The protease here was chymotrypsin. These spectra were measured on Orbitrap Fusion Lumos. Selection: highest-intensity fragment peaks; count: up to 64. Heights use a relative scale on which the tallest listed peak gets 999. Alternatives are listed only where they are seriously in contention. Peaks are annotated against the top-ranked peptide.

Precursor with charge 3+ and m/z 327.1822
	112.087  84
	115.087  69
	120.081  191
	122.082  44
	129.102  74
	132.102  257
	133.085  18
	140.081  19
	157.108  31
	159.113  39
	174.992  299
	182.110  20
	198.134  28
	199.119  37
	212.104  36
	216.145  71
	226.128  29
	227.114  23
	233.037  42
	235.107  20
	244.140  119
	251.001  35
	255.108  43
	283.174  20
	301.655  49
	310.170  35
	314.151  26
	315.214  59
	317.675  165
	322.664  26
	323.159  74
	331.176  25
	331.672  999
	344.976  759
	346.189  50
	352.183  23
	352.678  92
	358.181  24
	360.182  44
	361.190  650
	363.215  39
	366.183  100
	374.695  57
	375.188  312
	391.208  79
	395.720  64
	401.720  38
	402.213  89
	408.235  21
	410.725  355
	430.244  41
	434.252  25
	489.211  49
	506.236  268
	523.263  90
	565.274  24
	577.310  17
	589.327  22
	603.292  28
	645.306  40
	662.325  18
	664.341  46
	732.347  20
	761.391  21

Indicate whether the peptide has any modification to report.
No modifications to list.

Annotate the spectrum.
132.102 (y1 +I), 589.327 (y5), 244.140 (b2 +RS), 391.208 (b3 +F), 506.236 (b4 +D), 331.672 (b5++ +R), 375.188 (b6++ +S), 226.128 (b2-H2O), 227.114 (b2-NH3), 489.211 (b4-NH3), 645.306 (b5-NH3), 322.664 (b5-H2O++), 323.159 (b5-NH3++), 732.347 (b6-NH3), 366.183 (b6-H2O++), 216.145 (a2), 363.215 (a3), 235.107 (int(SF)), 112.087 (Imm-R-NH3), 120.081 (Imm-F)

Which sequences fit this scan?
RSFDRSVI (99%)

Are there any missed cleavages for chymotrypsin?
1: after F3.

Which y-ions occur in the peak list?
y1 and y5.

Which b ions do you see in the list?
b2, b3, b4, b5 and b6.

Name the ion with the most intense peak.
Peak at m/z 331.672, assigned b5++: the first 5 residues (RSFDR), charge 2+.